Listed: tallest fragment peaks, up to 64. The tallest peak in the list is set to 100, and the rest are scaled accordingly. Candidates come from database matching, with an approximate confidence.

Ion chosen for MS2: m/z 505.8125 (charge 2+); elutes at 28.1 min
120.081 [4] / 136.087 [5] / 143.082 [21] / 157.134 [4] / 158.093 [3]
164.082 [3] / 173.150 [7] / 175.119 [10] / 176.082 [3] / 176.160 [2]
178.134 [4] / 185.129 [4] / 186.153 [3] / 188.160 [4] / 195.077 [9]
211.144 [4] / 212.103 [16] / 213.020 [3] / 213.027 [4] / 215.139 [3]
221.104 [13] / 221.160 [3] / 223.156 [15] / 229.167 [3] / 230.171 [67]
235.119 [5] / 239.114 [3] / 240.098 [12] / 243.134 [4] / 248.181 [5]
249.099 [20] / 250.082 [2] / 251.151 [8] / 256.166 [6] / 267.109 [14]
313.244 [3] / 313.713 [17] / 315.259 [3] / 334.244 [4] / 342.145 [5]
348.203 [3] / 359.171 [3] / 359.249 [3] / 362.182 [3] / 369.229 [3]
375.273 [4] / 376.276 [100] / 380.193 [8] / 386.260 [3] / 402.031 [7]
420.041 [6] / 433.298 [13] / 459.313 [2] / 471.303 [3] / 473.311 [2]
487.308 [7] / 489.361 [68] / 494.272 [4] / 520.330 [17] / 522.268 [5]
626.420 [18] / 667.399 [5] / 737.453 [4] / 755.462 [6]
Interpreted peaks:
376.276,y1
489.361,y2
626.420,y3
755.462,y4
143.082,b2
256.166,b3
522.268,b5
359.249,y1-NH3
737.453,y4-H2O
369.229,y4-H2O++
494.272,a5
362.182,internal-IEH-H2O
380.193,internal-IEH
230.171,whole tag
Top candidate: AAIEHIK[TMT6plex], probability 0.98
Modifications: a TMT 6/10/11-plex tag on K7 | Chemical formula: C43[13C]4H80N11[15N]O12 | Calculated mass: 1009.6123 Da | Mass error: -1.9 ppm | Cleavages seen: 5 of 6 | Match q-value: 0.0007

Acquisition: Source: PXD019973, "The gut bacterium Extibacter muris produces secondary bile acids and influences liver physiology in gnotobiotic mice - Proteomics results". Material from Mus musculus was analysed. Sample details: material: liver. Digestion was done with trypsin. Which instrument? Q Exactive HF.